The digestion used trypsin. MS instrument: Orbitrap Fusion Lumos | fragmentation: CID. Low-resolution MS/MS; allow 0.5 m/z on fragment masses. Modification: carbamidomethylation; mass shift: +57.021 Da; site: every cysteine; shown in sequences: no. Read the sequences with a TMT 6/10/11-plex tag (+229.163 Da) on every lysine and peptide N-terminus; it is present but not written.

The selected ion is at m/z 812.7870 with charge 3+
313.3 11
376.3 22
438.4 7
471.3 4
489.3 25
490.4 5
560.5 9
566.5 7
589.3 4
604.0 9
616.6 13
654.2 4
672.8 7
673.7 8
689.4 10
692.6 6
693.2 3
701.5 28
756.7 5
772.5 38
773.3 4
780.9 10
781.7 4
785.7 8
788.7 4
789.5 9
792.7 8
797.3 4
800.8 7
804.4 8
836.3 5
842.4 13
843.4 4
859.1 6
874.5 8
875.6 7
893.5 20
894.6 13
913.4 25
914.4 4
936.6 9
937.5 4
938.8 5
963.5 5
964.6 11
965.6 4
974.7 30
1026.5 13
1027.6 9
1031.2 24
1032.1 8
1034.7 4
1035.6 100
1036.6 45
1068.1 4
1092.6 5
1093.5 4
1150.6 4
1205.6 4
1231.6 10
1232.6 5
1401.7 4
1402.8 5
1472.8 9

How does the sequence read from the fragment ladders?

A precursor at m/z 812.7870 with charge 3+ means a neutral mass of 2435.339 Da.

y ladder, read from the C-terminal end, beginning with water plus a proton (19.018):
y1 376.3: +357.3 = K(+229.16)
y2 489.3: +113.0 = L/I
y3 560.5: +71.2 = A
y4 689.4: +128.9 = E
y5 836.3: +146.9 = perhaps F, or M(+15.99)
y6 893.5: +57.2 = G
y7 964.6: +71.1 = A
y8 1092.6: +128.0 = Q
y9 1205.6: +113.0 = L/I
y11 1401.7: +196.1 = a gap (could be P + V, in either order)
Gap between the last y ion and the whole peptide (MH+): 1034.6 = a gap, not read here

b series | from N-terminus | start H+ (1.007):
b? 589.3: +588.3 = a gap, not read here
b? 789.5: +200.2 = a gap (could be A + E, or L/I + S, or T + V, in either order)
b? 936.6: +147.1 = F
b? 1035.6: +99.0 = V
b? 1231.6: +196.0 = a gap (could be P + V, in either order)
b? 1472.8: +241.2 = a gap (could be L/I + Q, in either order)

Putting the steps together: (588.3 Da)(200.2 Da)FV(196.0 Da)LQAG(146.9 Da)EALK. This is not a full sequence. Mass does not tell L from I, so L stands for either.

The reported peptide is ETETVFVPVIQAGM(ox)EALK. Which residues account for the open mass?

- (tmt)-ETE: calculated 588.296, observed 588.3
- TV: calculated 200.116, observed 200.2
- PV: calculated 196.121, observed 196.0
- M(ox): calculated 147.035, observed 146.9
Peptide mass: 2435.339 Da (calculated).

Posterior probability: 0.99
Peak labels: 376.3 y1; 489.3 y2; 490.4 y2 13C; 560.5 y3; 589.3 b3; 616.6 b9++; 672.8 b10++; 689.4 y4; 692.6 y11-H2O++; 701.5 y11++; 772.5 b12++; 789.5 b5; 836.3 y5; 874.5 b14++ or y14++; 893.5 y6; 894.6 y6 13C; 936.6 b6; 937.5 b6 13C; 964.6 y7; 974.7 b16++; 1035.6 b7; 1036.6 b7 13C; 1092.6 y8; 1205.6 y9; 1231.6 b9; 1232.6 b9 13C; 1401.7 y11; 1472.8 b11